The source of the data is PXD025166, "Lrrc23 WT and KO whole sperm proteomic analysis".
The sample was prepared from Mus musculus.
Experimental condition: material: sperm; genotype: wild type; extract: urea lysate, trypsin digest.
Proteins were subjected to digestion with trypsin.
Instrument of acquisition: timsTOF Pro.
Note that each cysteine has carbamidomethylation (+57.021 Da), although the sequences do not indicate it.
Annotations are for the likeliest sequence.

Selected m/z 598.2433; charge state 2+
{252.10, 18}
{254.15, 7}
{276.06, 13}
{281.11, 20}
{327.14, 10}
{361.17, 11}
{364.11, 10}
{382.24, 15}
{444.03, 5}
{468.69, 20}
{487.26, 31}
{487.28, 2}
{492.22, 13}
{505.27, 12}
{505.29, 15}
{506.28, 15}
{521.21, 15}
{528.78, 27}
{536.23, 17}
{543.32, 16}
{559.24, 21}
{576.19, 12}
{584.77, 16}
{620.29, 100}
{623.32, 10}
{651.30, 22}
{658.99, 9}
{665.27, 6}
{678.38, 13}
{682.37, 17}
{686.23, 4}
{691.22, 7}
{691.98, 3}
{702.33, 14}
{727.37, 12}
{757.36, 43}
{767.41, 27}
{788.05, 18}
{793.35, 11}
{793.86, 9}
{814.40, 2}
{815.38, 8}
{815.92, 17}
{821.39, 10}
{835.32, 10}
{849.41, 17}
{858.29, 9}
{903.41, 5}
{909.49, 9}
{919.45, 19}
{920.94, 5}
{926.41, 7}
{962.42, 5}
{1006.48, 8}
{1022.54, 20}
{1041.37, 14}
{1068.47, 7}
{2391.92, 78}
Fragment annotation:
m/z 505.27: y_5+
m/z 620.29: y_6+ +D
m/z 757.36: y_7+ +H
m/z 276.06: b_2+ +DC
m/z 576.19: b_4+ +YH
m/z 691.22: b_5+ +D
m/z 487.26: y_5-H2O+
m/z 903.41: y_8-NH3+
ID: DCYHDTTAGR (likely)
Observed mass: 1194.472 Da